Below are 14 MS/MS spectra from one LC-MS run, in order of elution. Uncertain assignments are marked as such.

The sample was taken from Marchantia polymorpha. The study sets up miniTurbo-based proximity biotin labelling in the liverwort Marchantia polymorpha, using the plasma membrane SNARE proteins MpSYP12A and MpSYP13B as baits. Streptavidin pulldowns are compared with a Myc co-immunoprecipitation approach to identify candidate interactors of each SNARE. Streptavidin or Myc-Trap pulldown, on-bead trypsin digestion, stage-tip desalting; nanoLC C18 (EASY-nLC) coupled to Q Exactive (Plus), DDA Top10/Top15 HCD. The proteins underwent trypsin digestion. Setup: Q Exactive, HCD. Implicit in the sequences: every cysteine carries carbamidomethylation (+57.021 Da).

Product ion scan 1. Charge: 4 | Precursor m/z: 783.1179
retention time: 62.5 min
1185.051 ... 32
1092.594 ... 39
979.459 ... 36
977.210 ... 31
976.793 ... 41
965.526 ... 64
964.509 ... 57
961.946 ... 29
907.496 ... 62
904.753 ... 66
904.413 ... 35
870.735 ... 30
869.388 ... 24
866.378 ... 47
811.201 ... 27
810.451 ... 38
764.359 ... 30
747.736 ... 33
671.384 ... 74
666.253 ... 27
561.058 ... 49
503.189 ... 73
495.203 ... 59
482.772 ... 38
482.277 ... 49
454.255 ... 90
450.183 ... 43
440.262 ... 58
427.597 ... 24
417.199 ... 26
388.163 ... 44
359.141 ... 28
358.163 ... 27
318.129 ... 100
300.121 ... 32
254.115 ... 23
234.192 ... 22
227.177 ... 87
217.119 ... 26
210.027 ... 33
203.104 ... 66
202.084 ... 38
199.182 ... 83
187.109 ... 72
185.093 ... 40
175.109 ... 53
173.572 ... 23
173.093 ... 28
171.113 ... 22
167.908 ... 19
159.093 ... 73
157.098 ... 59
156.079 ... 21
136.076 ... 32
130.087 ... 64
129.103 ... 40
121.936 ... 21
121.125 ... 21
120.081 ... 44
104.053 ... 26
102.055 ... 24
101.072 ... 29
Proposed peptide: TTDVTGSVESVETDKGEETNMVM(+15.99)PGDRVK picked at isotope +2
Confidence: very low, 30%
Next best: TTDVTGSVESVETDKGEETNM(+15.99)VMPGDRVK picked at isotope +2 [very low, 30%]; other [low, 40%]
Ion assignments, taking the likeliest candidate: 102.055: Imm-E, 104.053: Imm-M, 129.103: y1-H2O, 130.087: y1-NH3, 175.109: a2, 185.093: b2-H2O, 203.104: b2, 300.121: b3-H2O, 318.129: b3, 417.199: b4, 671.384: y6, 870.735: y24³⁺, 904.413: y25³⁺, 904.753: y25³⁺ M+1, 961.946: y17²⁺

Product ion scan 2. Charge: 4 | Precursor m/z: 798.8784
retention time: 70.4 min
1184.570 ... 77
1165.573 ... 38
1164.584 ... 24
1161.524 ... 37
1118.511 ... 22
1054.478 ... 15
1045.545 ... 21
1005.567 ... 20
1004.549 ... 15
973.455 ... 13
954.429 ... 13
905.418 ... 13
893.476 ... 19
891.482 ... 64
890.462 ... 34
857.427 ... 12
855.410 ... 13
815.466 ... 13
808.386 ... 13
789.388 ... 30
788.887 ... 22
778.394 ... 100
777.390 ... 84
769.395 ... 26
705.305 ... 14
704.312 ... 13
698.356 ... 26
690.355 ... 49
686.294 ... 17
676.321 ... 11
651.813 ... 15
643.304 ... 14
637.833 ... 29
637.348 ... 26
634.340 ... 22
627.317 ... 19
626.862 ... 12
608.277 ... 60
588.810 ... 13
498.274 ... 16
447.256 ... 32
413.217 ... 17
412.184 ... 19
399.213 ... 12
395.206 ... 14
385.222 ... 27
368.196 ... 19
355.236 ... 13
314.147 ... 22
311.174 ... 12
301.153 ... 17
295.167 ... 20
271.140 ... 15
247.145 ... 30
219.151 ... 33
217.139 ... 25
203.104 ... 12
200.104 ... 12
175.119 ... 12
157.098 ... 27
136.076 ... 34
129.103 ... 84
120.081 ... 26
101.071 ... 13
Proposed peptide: GVNNDTGLVSGASLYDKGDLPM(+15.99)DSAAEVHSR picked at isotope +1
Confidence: fairly high, 85%
Next best: other [very low, 15%]
Molecular formula: C132H211N39O51S
Ion assignments: 129.103: a2, 136.076: Imm-Y, 157.098: b2, 175.119: y1, 271.140: b3, 301.153: internal DKG, 399.213: y3, 498.274: y4, 608.277: y11²⁺, 627.317: y5, 698.356: y6, 769.395: y7, 954.429: y9-NH3, 1118.511: y10, 1161.524: y22²⁺

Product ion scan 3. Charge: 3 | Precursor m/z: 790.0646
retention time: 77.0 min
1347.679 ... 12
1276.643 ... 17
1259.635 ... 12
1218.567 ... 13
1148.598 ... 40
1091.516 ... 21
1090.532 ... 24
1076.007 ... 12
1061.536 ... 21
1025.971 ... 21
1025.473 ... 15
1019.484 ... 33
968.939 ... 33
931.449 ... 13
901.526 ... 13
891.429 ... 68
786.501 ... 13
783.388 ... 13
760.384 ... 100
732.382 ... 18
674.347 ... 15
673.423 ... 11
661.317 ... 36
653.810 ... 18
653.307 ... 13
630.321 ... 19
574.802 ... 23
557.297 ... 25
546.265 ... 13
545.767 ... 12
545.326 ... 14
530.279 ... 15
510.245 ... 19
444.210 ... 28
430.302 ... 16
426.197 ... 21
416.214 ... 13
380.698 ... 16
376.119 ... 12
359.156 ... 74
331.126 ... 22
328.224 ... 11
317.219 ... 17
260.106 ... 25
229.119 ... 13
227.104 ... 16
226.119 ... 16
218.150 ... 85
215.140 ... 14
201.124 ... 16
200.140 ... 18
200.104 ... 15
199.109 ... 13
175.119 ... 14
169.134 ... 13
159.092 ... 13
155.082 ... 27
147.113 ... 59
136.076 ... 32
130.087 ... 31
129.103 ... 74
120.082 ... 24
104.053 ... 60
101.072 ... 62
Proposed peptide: MREIMVMQAQSCDLKDLVAK picked at isotope +2
Confidence: high, 99%
Molecular formula: C98H172N28O31S4
Ion assignments: 101.072: Imm-Q, 104.053: Imm-M, 129.103: y1-H2O, 130.087: y1-NH3, 147.113: y1, 200.104: internal QA, 200.140: y2-H2O, 201.124: y2-NH3, 218.150: y2, 229.119: internal DL, 260.106: internal MQ, 317.219: y3, 380.698: b6²⁺, 430.302: y4, 510.245: b8²⁺, 530.279: b4, 545.326: y5, 545.767: b9²⁺, 546.265: b9²⁺ M+1, 574.802: y10²⁺, 630.321: y11-NH3²⁺, 653.307: b11²⁺, 653.810: b11²⁺ M+1, 661.317: b5, 673.423: y6, 674.347: y12²⁺, 760.384: b6, 783.388: precursor-H2O³⁺, 786.501: y7, 891.429: b7, 901.526: y8, 968.939: b16²⁺, 1019.484: b8, 1025.473: b17²⁺, 1025.971: b17²⁺ M+1, 1090.532: b9, 1148.598: y10, 1218.567: b10, 1259.635: y11-NH3, 1276.643: y11, 1347.679: y12

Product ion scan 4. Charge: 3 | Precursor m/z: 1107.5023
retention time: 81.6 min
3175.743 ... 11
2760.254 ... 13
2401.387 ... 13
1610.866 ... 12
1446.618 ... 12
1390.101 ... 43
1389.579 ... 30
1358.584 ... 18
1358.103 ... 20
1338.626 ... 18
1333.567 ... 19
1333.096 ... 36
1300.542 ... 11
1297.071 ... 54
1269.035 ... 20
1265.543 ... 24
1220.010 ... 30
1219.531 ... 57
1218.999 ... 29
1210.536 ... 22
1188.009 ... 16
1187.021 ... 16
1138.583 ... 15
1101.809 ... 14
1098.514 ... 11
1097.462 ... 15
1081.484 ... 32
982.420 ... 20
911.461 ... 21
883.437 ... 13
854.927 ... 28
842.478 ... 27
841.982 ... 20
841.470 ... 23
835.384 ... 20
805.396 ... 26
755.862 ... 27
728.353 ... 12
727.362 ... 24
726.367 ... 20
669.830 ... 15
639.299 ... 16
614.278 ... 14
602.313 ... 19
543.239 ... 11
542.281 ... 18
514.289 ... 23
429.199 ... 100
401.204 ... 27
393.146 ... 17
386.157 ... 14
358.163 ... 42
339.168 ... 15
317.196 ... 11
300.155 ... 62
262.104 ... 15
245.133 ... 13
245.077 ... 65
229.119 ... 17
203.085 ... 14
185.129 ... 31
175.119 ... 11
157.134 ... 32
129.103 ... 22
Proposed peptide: ALDEINAGVCDGMTYEEIKIDM(+15.99)PEEYAAR picked at isotope +1
Confidence: fairly high, 95%
Molecular formula: C140H219N35O52S3
Ion assignments: 157.134: a2, 175.119: y1, 185.129: b2, 300.155: b3, 317.196: y3, 358.163: internal LDE, 401.204: a4, 429.199: b4, 514.289: a5, 542.281: b5, 639.299: b6-NH3, 669.830: y11²⁺, 726.367: y12²⁺, 727.362: b7, 835.384: y7, 883.437: b9, 982.420: y8, 1081.484: y18²⁺, 1097.462: y9, 1187.021: y20-CH4SO²⁺, 1210.536: y10, 1218.999: y20²⁺, 1297.071: y22²⁺, 1338.626: y11, 1389.579: y24²⁺

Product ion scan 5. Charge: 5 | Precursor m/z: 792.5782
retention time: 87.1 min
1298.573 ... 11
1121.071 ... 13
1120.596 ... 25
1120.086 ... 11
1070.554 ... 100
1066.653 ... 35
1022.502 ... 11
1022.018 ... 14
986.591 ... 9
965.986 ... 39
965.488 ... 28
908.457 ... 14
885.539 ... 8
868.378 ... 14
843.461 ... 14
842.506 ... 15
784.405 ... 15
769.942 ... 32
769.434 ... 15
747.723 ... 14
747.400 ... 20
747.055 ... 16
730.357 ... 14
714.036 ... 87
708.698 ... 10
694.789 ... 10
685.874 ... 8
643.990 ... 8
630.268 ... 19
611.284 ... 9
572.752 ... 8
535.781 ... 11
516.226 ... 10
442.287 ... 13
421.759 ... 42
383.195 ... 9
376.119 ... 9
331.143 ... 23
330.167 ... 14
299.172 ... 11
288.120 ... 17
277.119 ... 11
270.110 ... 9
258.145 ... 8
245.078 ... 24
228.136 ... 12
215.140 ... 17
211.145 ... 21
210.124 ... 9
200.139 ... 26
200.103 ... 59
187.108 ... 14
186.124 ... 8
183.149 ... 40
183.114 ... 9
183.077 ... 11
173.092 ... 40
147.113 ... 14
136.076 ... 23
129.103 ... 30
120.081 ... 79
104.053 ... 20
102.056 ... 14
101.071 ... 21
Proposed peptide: FGKYDQEFEDEMAQVPIDESVEHLYDTRPIVEK picked at isotope +2
Confidence: fairly high, 90%
Molecular formula: C176H262N42O60S
Ion assignments: 101.071: Imm-Q, 102.056: Imm-E, 104.053: Imm-M, 120.081: Imm-F, 129.103: y1-H2O, 136.076: Imm-Y, 147.113: y1, 183.149: internal PI-CO, 186.124: internal GK, 187.108: internal SV, 200.103: internal AQ, 200.139: internal QV-CO, 211.145: internal PI, 228.136: internal QV, 245.078: internal ED, 258.145: y2-H2O, 277.119: internal EF, 299.172: internal AQV, 331.143: internal MAQ, 376.119: internal DEM, 421.759: y7²⁺, 572.752: b9²⁺, 611.284: b5, 630.268: b10²⁺, 643.990: y16³⁺, 685.874: y11²⁺, 694.789: b11²⁺, 714.036: y18³⁺, 747.055: y19³⁺, 842.506: y7, 843.461: y14²⁺, 868.378: b7, 965.488: y16²⁺, 965.986: y16²⁺ M+1, 1022.018: y17²⁺, 1070.554: y18²⁺, 1120.086: y19²⁺, 1120.596: y9

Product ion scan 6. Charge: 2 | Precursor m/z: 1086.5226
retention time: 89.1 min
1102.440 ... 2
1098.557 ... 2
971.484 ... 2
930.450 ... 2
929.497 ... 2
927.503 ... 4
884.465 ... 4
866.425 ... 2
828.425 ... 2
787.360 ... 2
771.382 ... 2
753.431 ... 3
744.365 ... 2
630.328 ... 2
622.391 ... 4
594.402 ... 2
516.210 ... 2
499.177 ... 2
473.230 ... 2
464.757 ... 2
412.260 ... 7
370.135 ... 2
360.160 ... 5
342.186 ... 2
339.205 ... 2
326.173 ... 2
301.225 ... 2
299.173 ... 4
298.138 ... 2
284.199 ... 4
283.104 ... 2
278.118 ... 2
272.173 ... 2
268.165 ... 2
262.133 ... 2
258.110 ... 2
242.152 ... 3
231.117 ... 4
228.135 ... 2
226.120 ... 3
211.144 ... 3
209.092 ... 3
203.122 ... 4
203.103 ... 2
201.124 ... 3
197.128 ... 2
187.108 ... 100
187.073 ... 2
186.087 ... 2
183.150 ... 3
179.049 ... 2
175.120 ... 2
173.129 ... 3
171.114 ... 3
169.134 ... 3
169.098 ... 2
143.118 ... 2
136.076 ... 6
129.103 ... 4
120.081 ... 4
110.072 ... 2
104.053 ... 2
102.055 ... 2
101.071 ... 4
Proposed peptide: LGIQPIMMSAGELESGNAGEPA
Confidence: medium, 80%
Next best: other [very low, 20%]
Ion assignments: 101.071: Imm-Q, 102.055: Imm-E, 104.053: Imm-M, 143.118: a2, 169.098: y2-H2O, 171.114: b2, 183.150: internal PI-CO, 186.087: internal NA, 187.073: internal GE, 187.108: y2, 211.144: internal PI, 226.120: internal QP, 242.152: internal IQ, 258.110: internal AGE, 284.199: b3, 298.138: y3-H2O, 299.173: internal GIQ, 339.205: internal IQP, 342.186: internal PIM, 412.260: b4, 594.402: a6, 622.391: b6, 753.431: b7, 884.465: b8

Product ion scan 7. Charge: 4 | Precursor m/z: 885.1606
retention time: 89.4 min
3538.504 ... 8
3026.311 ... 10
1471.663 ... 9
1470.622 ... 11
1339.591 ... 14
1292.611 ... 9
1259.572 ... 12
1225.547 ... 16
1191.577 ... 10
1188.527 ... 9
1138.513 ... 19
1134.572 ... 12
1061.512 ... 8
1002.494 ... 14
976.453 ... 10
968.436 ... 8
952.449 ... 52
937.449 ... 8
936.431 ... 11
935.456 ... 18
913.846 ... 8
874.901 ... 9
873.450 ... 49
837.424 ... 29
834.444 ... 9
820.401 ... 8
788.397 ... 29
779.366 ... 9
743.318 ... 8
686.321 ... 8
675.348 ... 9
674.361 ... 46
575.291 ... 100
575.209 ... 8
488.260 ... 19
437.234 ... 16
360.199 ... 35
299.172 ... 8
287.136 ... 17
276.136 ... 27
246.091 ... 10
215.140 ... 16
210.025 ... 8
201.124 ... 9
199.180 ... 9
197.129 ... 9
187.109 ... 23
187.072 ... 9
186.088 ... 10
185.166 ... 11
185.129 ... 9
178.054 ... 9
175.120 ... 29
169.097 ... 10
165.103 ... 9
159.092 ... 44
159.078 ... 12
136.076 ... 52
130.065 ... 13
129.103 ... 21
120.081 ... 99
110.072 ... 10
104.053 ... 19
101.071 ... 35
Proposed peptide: GKGM(+15.99)VDALFQGATGMGTQNAIMNSWDYVSQGQR picked at isotope +3
Confidence: fairly high, 85%
Next best: GKGM(+15.99)VDALFQGATGMGTQN(+0.98)AIMNSWDYVSQGQR picked at isotope +2 [very low, 10%]
Molecular formula: C149H232N44O50S3
Ion assignments, taking the likeliest candidate: 101.071: Imm-Q, 104.053: Imm-M, 120.081: Imm-F, 136.076: Imm-Y, 159.078: internal TG, 159.092: Imm-W, 169.097: b2-NH3, 175.120: y1, 185.129: internal AL, 186.088: internal QG, 187.072: internal DA, 187.109: internal VS, 246.091: internal MN, 276.136: internal FQ, 287.136: internal GTQ, 299.172: internal NAI, 360.199: y3, 488.260: y4, 575.291: y5, 674.361: y6, 788.397: b8, 820.401: y7-NH3, 837.424: y7, 874.901: b18-H2O²⁺, 935.456: b9, 952.449: y8, 976.453: b20²⁺, 1138.513: y9, 1191.577: b12, 1225.547: y10, 1292.611: b13, 1339.591: y11, 1470.622: y12, 1471.663: b28-H2O²⁺

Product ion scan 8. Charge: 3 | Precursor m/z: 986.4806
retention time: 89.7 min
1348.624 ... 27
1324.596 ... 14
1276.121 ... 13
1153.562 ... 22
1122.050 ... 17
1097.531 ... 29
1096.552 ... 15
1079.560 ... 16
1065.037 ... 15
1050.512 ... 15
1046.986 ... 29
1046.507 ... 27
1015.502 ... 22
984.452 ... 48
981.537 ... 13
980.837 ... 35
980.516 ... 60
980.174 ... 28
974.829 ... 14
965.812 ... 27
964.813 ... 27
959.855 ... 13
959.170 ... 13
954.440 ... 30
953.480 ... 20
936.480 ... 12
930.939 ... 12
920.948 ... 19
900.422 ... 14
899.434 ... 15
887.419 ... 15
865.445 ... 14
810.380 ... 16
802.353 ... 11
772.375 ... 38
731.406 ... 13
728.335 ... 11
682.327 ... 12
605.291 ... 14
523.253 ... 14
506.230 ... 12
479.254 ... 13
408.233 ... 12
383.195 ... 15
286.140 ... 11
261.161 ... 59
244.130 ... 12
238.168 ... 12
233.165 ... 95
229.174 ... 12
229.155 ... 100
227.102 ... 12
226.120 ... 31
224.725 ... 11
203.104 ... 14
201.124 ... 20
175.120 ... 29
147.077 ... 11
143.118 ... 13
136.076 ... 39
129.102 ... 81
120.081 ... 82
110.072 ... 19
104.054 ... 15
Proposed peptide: FIFDKDVAIAAM(+15.99)GPTHELPDYTWFR picked at isotope +1
Confidence: high, 99%
Molecular formula: C139H198N32O38S
Ion assignments: 104.054: Imm-M, 110.072: Imm-H, 120.081: Imm-F, 136.076: Imm-Y, 175.120: y1, 233.165: a2, 244.130: internal DK, 261.161: b2, 286.140: internal DVA, 408.233: b3, 523.253: b4, 605.291: y9-NH3²⁺, 682.327: y10²⁺, 772.375: y5, 865.445: b7, 887.419: y6, 899.434: y23³⁺, 936.480: b8, 954.440: y16²⁺, 964.813: precursor-CH4SO³⁺, 984.452: y7, 1046.507: y18²⁺, 1097.531: y8, 1153.562: y20²⁺, 1348.624: y23²⁺

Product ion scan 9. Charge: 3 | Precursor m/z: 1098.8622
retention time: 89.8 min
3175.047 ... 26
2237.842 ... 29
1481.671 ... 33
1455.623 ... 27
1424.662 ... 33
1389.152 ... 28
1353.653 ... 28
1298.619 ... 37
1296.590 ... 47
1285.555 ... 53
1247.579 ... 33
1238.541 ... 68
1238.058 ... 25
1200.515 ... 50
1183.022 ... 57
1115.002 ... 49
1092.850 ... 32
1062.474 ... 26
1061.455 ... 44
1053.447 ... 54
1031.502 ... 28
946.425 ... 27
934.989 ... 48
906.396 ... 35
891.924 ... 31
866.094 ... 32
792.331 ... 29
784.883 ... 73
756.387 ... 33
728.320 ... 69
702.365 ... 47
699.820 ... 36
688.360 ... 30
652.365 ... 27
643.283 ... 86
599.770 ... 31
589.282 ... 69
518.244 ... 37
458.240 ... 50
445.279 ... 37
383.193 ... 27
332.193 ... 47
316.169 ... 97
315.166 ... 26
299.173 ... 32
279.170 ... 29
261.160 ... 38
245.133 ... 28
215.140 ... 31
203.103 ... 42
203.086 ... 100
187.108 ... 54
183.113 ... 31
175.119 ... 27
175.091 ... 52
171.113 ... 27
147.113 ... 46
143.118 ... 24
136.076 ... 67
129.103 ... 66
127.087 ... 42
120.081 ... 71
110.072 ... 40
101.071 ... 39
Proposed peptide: AMLMAALVQHGCEVVDLGISHDEENELGQK picked at isotope +1
Confidence: fairly high, 95%
Molecular formula: C138H225N39O48S3
Ion assignments: 101.071: Imm-Q, 110.072: Imm-H, 129.103: y1-H2O, 143.118: internal LG-CO, 147.113: y1, 171.113: internal LG, 175.091: a2, 203.086: b2, 299.173: internal LGQ, 315.166: y3-NH3, 316.169: b3, 332.193: y3, 445.279: y4, 518.244: b5, 589.282: b6, 599.770: y10²⁺, 643.283: y11²⁺, 688.360: y6, 699.820: y12²⁺, 702.365: b7, 784.883: y14²⁺, 891.924: y16²⁺, 1061.455: y9, 1092.850: precursor-NH3³⁺, 1183.022: y21²⁺, 1238.058: y22-H2O²⁺, 1238.541: y22-NH3²⁺, 1285.555: y11, 1296.590: y23²⁺, 1481.671: b27²⁺

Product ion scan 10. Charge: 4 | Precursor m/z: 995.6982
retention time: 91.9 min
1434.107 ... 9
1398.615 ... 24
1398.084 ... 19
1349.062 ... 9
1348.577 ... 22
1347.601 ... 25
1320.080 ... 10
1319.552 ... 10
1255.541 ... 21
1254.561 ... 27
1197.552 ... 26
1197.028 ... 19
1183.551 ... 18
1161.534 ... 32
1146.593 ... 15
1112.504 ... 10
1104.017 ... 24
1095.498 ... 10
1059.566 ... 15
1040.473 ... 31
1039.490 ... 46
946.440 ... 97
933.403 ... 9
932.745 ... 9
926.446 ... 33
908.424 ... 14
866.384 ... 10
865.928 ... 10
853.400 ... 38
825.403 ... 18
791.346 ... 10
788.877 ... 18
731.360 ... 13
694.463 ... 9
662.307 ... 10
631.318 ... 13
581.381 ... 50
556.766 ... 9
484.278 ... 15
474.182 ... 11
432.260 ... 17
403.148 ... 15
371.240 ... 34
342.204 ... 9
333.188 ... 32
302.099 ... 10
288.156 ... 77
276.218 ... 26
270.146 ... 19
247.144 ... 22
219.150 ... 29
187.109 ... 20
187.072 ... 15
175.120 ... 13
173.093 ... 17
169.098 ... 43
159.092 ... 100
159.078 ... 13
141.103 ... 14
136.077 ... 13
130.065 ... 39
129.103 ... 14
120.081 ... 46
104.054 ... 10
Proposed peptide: VFGKDFMTWATGEDADESVWEDAEDSLEEQKVASR picked at isotope +2
Confidence: high, 99%
Molecular formula: C172H253N43O64S
Ion assignments: 104.054: Imm-M, 120.081: Imm-F, 159.078: internal TG, 159.092: Imm-W, 169.098: internal SV-H2O, 173.093: internal AT, 175.120: y1, 187.072: internal GE, 187.109: internal SV, 219.150: a2, 247.144: b2, 302.099: internal GED, 333.188: y3, 403.148: internal TGED, 432.260: b4, 556.766: b9²⁺, 631.318: y11²⁺, 662.307: b12-H2O²⁺, 731.360: y13²⁺, 788.877: y14²⁺, 825.403: b7, 853.400: y15²⁺, 908.424: b8-H2O, 926.446: b8, 946.440: y16²⁺, 1039.490: y18²⁺, 1059.566: y9, 1095.498: y29³⁺, 1104.017: y19²⁺, 1112.504: b9, 1146.593: y10, 1161.534: y20²⁺, 1183.551: b10, 1197.028: y21²⁺, 1254.561: y22²⁺, 1347.601: y24²⁺, 1398.084: y25²⁺

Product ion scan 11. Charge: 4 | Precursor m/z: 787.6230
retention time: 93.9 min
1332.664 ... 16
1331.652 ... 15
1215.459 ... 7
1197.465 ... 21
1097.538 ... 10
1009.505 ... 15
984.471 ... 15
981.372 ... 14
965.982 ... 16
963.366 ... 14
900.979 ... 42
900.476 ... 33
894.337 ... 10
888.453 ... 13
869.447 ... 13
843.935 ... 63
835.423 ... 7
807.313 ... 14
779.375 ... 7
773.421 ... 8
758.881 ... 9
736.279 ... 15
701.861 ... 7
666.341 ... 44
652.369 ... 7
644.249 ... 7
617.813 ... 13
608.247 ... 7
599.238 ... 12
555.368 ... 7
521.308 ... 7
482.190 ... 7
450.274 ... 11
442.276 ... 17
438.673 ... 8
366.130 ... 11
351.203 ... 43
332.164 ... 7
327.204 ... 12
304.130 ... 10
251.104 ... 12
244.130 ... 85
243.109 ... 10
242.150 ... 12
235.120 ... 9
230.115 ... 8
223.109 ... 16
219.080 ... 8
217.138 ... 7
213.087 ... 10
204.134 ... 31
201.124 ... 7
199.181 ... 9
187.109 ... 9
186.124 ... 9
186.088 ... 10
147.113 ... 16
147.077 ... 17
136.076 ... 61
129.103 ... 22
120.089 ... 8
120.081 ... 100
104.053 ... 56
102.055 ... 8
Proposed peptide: YSDPDSAASSFSMLLGNAPHLDGQYAVFGK picked at isotope +2
Confidence: high, 99%
Molecular formula: C140H205N35O46S
Ion assignments: 104.053: Imm-M, 120.081: Imm-F, 129.103: y1-H2O, 136.076: Imm-Y, 147.113: y1, 186.088: internal NA, 186.124: y2-H2O, 187.109: y2-NH3, 204.134: y2, 213.087: internal DP, 219.080: internal SM, 223.109: a2, 230.115: internal SAA, 235.120: internal PH, 243.109: internal GNA, 251.104: b2, 332.164: internal SML, 351.203: y3, 366.130: b3, 450.274: y4, 521.308: y5, 617.813: y11²⁺, 666.341: y12²⁺, 701.861: y13²⁺, 736.279: b7, 758.881: y14²⁺, 807.313: b8, 835.423: y16-NH3²⁺, 843.935: y16²⁺, 869.447: y8, 894.337: b9, 900.476: y17²⁺, 900.979: y17²⁺ M+1, 963.366: b10-H2O, 965.982: y18²⁺, 981.372: b10, 984.471: y9, 1009.505: y19²⁺, 1197.465: b12-H2O

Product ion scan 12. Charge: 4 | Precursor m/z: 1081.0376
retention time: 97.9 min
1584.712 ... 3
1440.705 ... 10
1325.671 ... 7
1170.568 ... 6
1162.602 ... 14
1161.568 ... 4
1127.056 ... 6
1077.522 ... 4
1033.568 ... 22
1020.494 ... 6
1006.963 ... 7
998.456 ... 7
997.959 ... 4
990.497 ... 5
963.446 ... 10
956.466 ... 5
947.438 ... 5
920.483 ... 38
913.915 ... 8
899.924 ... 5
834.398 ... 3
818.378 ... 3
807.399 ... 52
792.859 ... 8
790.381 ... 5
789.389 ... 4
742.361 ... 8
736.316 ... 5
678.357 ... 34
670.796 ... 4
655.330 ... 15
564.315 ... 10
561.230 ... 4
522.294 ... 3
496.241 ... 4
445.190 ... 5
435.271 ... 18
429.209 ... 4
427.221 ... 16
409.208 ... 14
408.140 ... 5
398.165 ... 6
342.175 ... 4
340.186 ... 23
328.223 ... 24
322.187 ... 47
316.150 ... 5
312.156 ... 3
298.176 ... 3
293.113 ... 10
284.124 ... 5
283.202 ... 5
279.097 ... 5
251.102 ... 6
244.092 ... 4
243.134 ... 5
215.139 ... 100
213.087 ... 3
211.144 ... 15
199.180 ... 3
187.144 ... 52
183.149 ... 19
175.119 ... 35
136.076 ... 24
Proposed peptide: TLLPDANYSVEQHQAMIGANVSPIESLDYELIENELFR picked at isotope +2
Confidence: high, 99%
Molecular formula: C191H296N48O64S
Ion assignments: 136.076: Imm-Y, 175.119: y1, 183.149: internal LP-CO, 187.144: a2, 211.144: internal LP, 213.087: internal PD, 215.139: b2, 243.134: internal IE, 244.092: internal EN, 251.102: internal YS, 279.097: internal DY, 284.124: internal PDA, 293.113: internal YE, 298.176: internal SPI, 316.150: internal SVE, 322.187: y2, 328.223: b3, 340.186: internal PIE, 342.175: internal GANV, 398.165: internal PDAN, 408.140: internal DYE, 427.221: internal SPIE, 435.271: y3, 445.190: internal ESLD, 522.294: b5-H2O, 561.230: internal PDANY, 564.315: y4, 655.330: internal PIESLD, 678.357: y5, 789.389: y6-H2O, 807.399: y6, 834.398: b15²⁺, 899.924: b16²⁺, 920.483: y7, 956.466: b17²⁺, 990.497: y16²⁺, 1020.494: b19²⁺, 1033.568: y8, 1077.522: b20²⁺, 1127.056: b21²⁺, 1161.568: b22-H2O²⁺, 1162.602: y9, 1170.568: b22²⁺, 1325.671: y10, 1440.705: y11

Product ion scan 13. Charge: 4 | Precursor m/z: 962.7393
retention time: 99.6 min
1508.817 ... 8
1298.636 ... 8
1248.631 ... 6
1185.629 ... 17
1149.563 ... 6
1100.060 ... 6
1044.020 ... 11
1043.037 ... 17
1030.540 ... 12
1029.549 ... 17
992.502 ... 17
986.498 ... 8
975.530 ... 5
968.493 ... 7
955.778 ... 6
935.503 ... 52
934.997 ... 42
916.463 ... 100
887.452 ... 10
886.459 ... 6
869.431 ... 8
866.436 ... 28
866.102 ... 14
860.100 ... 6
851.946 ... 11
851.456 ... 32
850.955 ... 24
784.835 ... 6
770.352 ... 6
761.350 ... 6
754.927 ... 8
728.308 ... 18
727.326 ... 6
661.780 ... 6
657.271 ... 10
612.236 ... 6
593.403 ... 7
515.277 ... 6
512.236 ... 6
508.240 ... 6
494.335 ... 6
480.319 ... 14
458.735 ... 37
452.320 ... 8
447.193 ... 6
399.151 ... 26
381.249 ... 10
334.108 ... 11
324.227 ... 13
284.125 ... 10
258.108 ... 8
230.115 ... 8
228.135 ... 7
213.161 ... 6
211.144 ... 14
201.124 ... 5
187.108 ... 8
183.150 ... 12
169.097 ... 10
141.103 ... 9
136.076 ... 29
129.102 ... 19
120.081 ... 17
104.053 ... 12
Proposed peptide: SDMIKGEDM(+15.99)MSVLDVQEMLGLPLLGVIPEDSEVIK picked at isotope +1
Confidence: low, 45%
Next best: SDMIKGEDMM(+15.99)SVLDVQEMLGLPLLGVIPEDSEVIK picked at isotope +1 [low, 40%]
Ion assignments, taking the likeliest candidate: 104.053: Imm-M, 129.102: y1-H2O, 324.227: internal LPL, 334.108: b3, 381.249: internal LGLP, 447.193: b4, 458.735: y8²⁺, 480.319: internal PLLGV, 515.277: y9²⁺, 593.403: internal PLLGVI, 612.236: b11-H2O²⁺, 657.271: internal PEDSEV, 661.780: b12-H2O²⁺, 727.326: b13²⁺, 754.927: y14²⁺, 761.350: b7, 784.835: b14²⁺, 916.463: y8, 1029.549: y9, 1185.629: y11

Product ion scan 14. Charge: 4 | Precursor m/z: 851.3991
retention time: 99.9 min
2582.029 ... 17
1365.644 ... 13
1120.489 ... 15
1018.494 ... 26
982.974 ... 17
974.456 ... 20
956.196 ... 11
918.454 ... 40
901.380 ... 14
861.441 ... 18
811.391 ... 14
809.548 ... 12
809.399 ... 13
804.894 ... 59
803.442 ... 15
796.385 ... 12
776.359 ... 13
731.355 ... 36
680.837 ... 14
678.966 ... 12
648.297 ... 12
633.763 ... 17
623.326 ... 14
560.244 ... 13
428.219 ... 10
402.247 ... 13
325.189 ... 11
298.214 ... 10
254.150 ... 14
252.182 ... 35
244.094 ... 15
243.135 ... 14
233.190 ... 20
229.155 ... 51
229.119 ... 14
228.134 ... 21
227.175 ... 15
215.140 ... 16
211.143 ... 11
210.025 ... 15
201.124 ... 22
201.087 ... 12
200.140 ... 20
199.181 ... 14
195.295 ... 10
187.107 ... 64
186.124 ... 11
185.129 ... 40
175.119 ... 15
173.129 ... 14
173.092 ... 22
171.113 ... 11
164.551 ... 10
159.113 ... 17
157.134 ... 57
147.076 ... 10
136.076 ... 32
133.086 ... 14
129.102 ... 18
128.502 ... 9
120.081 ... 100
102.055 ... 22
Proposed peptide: ALLDDEDEFAM(+15.99)VAENLFTDLDVDESGKLNR picked at isotope +2
Confidence: fairly high, 90%
Molecular formula: C145H226N36O56S
Ion assignments: 102.055: Imm-E, 120.081: Imm-F, 157.134: a2, 171.113: internal VA, 173.092: internal AE-CO, 175.119: y1, 185.129: b2, 186.124: internal GK, 199.181: internal LL-CO, 200.140: internal NL-CO, 201.087: internal AE, 201.124: internal LD-CO, 227.175: internal LL, 228.134: internal NL, 229.119: internal LD, 244.094: internal EN, 298.214: b3, 402.247: y3, 623.326: y11²⁺, 680.837: y12²⁺, 731.355: y13²⁺, 796.385: y14-NH3²⁺, 803.442: y7, 804.894: y14²⁺, 861.441: y15²⁺, 901.380: b8, 918.454: y8, 974.456: y17-NH3²⁺, 982.974: y17²⁺, 1018.494: y18²⁺